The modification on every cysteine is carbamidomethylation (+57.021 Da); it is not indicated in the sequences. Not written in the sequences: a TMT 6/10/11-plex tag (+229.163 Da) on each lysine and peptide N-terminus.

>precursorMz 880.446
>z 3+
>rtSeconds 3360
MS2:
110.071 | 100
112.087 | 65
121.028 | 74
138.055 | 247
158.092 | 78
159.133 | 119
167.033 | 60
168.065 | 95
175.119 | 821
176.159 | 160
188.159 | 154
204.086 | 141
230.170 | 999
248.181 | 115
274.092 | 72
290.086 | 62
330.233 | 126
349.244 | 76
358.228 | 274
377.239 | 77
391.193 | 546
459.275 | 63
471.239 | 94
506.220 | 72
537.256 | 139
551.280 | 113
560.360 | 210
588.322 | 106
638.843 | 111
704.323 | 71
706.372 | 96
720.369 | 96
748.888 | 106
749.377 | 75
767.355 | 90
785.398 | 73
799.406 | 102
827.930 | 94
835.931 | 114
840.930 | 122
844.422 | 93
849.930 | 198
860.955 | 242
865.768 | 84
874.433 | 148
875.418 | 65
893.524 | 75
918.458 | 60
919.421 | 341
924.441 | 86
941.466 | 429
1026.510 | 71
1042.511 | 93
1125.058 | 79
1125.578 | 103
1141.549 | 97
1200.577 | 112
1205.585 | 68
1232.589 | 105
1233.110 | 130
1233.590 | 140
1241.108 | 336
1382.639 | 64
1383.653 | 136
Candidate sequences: no reliable match

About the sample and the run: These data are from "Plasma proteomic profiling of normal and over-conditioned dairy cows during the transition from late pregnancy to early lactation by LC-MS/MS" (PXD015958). The material is from Bos taurus. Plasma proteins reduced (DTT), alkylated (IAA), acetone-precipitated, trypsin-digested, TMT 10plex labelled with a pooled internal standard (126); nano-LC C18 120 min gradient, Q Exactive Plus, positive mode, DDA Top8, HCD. Proteolytic enzyme: trypsin. Acquisition was done on Q Exactive Plus.